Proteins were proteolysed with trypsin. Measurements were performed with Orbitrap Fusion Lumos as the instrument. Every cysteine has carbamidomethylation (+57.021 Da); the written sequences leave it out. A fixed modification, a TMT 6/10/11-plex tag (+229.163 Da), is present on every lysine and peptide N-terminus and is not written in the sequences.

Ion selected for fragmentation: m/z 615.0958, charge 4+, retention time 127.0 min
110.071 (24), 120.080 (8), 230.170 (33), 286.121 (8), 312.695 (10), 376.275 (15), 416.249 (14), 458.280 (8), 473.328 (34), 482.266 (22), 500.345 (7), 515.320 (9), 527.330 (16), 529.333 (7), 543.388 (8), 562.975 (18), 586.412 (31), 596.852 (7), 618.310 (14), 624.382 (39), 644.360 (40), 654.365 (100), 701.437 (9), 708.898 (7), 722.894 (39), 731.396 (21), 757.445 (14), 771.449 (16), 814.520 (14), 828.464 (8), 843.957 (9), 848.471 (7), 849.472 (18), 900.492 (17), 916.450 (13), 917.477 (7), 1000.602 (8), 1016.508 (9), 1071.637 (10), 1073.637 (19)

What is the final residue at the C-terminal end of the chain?
Arginine, written R.

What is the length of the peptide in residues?
17 residues in total.

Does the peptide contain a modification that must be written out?
Negative.

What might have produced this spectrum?
LDVDKYDHLEFPGVVPR (high)

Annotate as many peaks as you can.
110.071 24 imm(H)
120.080 8 imm(F)
230.170 33 tag ion
286.121 8 n/a
312.695 10 y6^2
376.275 15 n/a
416.249 14 n/a
458.280 8 b2
473.328 34 n/a
482.266 22 b8^3
500.345 7 n/a
515.320 9 b5^2
527.330 16 y5
529.333 7 n/a
543.388 8 n/a
562.975 18 b10^3
586.412 31 n/a
596.852 7 b6^2
618.310 14 n/a
624.382 39 y6
644.360 40 n/a
654.365 100 b7^2
701.437 9 n/a
708.898 7 n/a
722.894 39 b8^2
731.396 21 n/a
757.445 14 n/a
771.449 16 y7
814.520 14 n/a
828.464 8 n/a
843.957 9 b10^2
848.471 7 n/a
849.472 18 n/a
900.492 17 y8
916.450 13 n/a
917.477 7 n/a
1000.602 8 n/a
1016.508 9 n/a
1071.637 10 n/a
1073.637 19 n/a

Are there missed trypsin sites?
1, C-terminal to K5.

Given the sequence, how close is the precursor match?
The calculated m/z equals 615.0940; accordingly, the error equals +2.9 ppm.

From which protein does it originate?
Mannosyltransferase (ALG12, A0ABI7YPC2), residues 52 to 68.

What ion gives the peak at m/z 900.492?
The m/z 900.492 peak is y8, meaning the last 8 residues (EFPGVVPR), charge 1+.